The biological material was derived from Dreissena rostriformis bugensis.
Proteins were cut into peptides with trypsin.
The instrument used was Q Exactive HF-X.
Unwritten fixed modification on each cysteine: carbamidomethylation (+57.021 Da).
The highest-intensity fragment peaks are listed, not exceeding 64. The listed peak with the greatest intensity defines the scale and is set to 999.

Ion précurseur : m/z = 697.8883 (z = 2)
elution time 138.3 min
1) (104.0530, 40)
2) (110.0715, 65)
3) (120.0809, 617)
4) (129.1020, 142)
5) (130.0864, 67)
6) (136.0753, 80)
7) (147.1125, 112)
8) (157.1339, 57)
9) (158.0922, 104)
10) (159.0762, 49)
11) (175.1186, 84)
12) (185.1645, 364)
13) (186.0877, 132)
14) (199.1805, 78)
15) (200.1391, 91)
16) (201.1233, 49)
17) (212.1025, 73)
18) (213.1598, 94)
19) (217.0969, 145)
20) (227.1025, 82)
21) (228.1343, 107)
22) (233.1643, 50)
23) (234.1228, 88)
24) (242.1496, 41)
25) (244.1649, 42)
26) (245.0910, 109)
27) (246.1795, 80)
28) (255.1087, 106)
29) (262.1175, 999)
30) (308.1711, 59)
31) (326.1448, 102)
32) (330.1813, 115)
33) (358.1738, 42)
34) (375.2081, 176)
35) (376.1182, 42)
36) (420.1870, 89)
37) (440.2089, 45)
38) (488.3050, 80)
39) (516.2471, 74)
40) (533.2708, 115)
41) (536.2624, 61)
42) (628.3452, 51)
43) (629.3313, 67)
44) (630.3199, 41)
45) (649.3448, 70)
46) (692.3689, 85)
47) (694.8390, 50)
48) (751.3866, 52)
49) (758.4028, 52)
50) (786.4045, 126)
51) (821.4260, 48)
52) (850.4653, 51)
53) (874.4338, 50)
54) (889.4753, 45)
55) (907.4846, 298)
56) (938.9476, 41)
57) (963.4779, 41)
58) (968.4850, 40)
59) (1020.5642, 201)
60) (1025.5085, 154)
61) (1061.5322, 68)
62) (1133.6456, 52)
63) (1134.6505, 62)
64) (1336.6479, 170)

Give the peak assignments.
m/z 120.0809: immonium F
m/z 129.1020: y1-H2O
m/z 130.0864: y1-NH3
m/z 147.1125: y1
m/z 159.0762: GT internal
m/z 200.1391: NI-CO internal
m/z 228.1343: NI internal
m/z 234.1228: a2
m/z 245.0910: b2-NH3
m/z 262.1175: b2
m/z 358.1738: b3-NH3
m/z 375.2081: b3
m/z 420.1870: GTNF internal
m/z 488.3050: y4
m/z 628.3452: b6-H2O
m/z 629.3313: b6-NH3
m/z 850.4653: y7
m/z 889.4753: y8-H2O
m/z 907.4846: b8
m/z 1020.5642: b9
m/z 1133.6456: b10
m/z 1134.6505: b10 isotope

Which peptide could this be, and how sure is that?
FNILGTNFIIDK
ID confidence: 99%